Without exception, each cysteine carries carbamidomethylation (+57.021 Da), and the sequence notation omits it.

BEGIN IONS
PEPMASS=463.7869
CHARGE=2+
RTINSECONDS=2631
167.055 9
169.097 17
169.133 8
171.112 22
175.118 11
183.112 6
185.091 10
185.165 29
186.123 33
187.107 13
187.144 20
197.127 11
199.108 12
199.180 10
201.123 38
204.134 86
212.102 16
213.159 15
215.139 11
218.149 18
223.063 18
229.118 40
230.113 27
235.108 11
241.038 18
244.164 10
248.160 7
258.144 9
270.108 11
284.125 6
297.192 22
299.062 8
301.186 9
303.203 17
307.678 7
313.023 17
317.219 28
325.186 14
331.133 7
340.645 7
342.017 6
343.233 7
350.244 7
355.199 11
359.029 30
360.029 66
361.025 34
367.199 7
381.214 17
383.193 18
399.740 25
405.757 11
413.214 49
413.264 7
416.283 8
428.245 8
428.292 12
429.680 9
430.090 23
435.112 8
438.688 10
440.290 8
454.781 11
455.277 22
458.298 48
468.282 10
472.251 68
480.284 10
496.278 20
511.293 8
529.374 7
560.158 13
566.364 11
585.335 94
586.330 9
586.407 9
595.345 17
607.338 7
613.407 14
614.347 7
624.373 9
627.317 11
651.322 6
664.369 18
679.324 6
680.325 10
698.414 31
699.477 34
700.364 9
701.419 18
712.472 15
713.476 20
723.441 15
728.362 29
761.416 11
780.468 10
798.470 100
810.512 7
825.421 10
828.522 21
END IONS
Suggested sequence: KPGDILVGK [confident, 99%]
Modifications: none; Bond coverage: 7 of 8; Protein: DNA-directed RNA polymerase subunit beta (rpoB, O67762); Protein positions: 962-970; Organism: Aquifex aeolicus; Measured neutral mass: 925.559 Da
Peak assignments:
186.123  y2-H2O
187.107  y2-NH3
204.134  y2
303.203  y3
399.740  y8++
416.283  y4
454.781  parent-H2O++
455.277  parent-NH3++
511.293  b5
529.374  y5
607.338  b6-NH3
624.373  b6
701.419  y7
723.441  b7
780.468  b8
798.470  y8

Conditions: The biological material was derived from Aquifex aeolicus. Sample details: strain: VF5; material: cells; medium: SME mineral medium with thiosulfate under H2/CO2; time: late exponential phase; extract: total protein extract (5% SDS), S-Trap digestion. The protease used was trypsin. How were the spectra acquired? On Q Exactive, using HCD.